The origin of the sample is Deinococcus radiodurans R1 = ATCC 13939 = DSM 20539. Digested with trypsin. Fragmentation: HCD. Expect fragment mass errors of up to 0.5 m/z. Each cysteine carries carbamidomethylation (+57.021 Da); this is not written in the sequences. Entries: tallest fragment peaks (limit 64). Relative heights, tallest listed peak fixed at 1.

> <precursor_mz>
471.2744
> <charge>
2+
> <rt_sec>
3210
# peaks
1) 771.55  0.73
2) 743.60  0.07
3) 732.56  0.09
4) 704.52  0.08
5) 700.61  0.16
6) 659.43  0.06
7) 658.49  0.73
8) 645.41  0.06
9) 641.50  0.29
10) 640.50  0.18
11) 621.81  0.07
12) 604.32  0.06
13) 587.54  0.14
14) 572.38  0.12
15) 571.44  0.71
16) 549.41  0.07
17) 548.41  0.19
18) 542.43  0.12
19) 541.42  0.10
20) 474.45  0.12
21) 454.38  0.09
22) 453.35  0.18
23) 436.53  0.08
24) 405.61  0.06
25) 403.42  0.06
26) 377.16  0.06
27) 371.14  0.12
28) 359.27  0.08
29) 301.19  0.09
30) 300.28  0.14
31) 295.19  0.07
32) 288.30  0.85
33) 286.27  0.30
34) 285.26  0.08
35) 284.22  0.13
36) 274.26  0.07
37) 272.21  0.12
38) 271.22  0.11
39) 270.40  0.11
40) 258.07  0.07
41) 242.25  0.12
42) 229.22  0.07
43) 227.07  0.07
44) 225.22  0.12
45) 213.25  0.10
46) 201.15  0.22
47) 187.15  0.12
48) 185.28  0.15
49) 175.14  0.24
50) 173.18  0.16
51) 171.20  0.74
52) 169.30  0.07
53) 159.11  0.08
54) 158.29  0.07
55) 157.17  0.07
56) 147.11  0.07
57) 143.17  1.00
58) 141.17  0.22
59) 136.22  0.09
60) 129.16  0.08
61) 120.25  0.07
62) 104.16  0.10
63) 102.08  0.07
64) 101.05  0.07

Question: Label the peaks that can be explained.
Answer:
* 175.14 = y1
* 288.30 = y2
* 403.42 = y3
* 474.45 = y4
* 571.44 = y5
* 286.27 = y5++
* 658.49 = y6
* 771.55 = y7
* 171.20 = b2
* 284.22 = b3
* 157.17 = y1-H2O
* 143.17 = a2
* 572.38 = y5 M+1
* 659.43 = y6 M+1

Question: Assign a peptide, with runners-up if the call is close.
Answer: {"AVLSPADLR": "99%"}

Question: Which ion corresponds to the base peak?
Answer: What appears at m/z 143.17 is a2, namely the first 2 residues (AV), charge 1+, minus CO.

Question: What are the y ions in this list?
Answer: y1, y2, y3, y4, y5, y6 and y7.

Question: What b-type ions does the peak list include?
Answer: b2 and b3.

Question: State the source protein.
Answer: Ribosomal protein S2-related protein (DR_2241, Q9RS86), residues 355 to 363.